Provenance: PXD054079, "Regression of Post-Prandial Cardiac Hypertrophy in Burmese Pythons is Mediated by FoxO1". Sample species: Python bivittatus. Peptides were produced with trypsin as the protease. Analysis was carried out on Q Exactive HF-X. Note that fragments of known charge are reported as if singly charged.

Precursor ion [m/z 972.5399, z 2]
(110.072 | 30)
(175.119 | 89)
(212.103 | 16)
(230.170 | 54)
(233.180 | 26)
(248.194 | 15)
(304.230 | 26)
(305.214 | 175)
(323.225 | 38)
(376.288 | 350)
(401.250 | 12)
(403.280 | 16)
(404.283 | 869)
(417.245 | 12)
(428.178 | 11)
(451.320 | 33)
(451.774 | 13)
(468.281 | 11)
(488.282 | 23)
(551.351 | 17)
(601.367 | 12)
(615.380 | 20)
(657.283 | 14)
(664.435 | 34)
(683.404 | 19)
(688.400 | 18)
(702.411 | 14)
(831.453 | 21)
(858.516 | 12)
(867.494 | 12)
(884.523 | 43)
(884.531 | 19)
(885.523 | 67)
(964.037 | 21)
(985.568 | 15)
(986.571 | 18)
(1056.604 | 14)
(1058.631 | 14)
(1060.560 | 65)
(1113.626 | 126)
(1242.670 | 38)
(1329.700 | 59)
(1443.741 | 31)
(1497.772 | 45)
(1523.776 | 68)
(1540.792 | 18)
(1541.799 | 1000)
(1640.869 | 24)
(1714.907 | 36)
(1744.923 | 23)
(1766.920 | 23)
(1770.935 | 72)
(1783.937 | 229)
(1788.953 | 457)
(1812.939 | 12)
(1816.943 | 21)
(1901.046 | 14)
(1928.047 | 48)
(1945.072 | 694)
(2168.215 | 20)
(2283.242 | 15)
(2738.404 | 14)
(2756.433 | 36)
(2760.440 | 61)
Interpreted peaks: 175.119 = y1, 305.214 = whole tag, 376.288 = a1, 404.283 = b1, 417.245 = y3, 428.178 = PNSE internal, 468.281 = PVSLA internal, 488.282 = y4, 601.367 = y5, 615.380 = b3, 688.400 = y6, 702.411 = b4, 831.453 = b5, 867.494 = y8-17, 884.523 = y8, 985.568 = y9, 986.571 = y9+i, 1056.604 = y10, 1060.560 = b8, 1113.626 = y11, 1242.670 = y12, 1329.700 = y13, 1443.741 = y14, 1523.776 = y15-17, 1540.792 = y15
Sequence: [+304.2071]-VPNSEGATPVSLALER
How sure: 0.99
Elemental formula: C78[13C]7H143N21[15N]2O28 | Calculated mass: 1943.0648 Da | Share of listed intensity explained: 39% | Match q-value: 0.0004 | Organism: Python bivittatus | Observed mass: 1943.065 Da